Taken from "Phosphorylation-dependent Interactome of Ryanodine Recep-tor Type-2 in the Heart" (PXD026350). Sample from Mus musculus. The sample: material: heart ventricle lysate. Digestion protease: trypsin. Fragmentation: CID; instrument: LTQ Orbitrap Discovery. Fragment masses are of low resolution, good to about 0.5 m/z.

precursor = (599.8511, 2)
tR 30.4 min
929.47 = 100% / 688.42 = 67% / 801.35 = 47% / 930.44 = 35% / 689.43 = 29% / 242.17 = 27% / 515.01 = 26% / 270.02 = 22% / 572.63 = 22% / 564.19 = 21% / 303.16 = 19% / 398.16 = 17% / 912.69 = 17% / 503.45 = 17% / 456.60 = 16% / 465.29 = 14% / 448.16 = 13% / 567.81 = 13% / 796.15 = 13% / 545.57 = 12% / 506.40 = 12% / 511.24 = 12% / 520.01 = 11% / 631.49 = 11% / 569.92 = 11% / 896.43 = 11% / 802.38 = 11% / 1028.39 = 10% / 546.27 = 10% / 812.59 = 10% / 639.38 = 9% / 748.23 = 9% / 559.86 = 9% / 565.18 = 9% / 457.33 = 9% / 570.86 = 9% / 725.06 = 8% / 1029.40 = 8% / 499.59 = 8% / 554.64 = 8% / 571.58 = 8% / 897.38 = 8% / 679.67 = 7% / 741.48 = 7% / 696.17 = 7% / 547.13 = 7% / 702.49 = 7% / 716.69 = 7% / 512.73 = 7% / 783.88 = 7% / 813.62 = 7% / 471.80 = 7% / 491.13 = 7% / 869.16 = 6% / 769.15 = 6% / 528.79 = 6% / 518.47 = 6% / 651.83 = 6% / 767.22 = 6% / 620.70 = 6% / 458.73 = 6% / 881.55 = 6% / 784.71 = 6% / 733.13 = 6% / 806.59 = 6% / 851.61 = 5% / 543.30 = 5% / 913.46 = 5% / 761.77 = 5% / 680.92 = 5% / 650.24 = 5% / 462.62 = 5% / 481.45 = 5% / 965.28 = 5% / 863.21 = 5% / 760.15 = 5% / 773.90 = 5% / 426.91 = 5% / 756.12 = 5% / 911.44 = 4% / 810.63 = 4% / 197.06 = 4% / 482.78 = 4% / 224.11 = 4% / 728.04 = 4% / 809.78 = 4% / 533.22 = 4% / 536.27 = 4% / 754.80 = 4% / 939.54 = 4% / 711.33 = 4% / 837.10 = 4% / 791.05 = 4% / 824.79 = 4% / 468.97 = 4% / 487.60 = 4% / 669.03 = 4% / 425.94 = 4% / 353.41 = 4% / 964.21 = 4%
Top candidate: [Carbamidomethyl]-LVQLGQAEKR [moderate]
Annotated peaks: {"y2+ +KR": 303.16, "y4+ +AE": 503.45, "y5+ +Q": 631.49, "y6+ +G": 688.42, "y7+ +L": 801.35, "y8+ +Q": 929.47, "y8++": 465.29, "y9+ +V": 1028.39, "y9++": 515.01, "b2+ +[Carbamidomethyl]-LV": 270.02, "b3+ +Q": 398.16, "b4+ +L": 511.24, "b8+": 896.43, "y8-H2O+": 911.44, "a2+": 242.17, "y6+ iso1": 689.43, "y7+ iso1": 802.38, "b8+ iso1": 897.38, "y8+ iso1": 930.44, "y9+ iso1": 1029.40}